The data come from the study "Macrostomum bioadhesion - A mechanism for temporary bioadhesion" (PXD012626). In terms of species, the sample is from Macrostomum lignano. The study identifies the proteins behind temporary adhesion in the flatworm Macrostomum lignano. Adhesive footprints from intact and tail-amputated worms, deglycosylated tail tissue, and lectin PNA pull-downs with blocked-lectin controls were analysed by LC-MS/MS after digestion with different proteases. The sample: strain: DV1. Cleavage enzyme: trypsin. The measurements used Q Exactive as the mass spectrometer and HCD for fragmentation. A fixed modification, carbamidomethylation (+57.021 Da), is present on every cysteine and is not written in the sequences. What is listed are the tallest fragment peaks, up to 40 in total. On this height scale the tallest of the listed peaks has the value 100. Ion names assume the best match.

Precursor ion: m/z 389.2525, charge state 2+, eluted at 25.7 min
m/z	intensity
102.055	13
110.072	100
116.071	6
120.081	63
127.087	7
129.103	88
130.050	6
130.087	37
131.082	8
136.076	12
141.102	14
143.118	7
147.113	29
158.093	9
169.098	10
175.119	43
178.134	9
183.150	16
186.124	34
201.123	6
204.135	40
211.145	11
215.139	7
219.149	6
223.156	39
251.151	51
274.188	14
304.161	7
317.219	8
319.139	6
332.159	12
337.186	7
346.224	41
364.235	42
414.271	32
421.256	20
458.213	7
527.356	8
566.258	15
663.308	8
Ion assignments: 110.07 is imm H, 129.10 is y1-18, 130.09 is y1-17, 147.11 is y1, 183.15 is internal IP-28, 186.12 is y2-18, 204.14 is y2, 211.15 is internal IP, 223.16 is a2, 251.15 is b2, 317.22 is y3, 346.22 is b3-18, 364.24 is b3, 414.27 is y4, 527.36 is y5
Best hit: HLIPLGK (75%); HLLPLGK (25%)
The sequence fits with Ile and with Leu.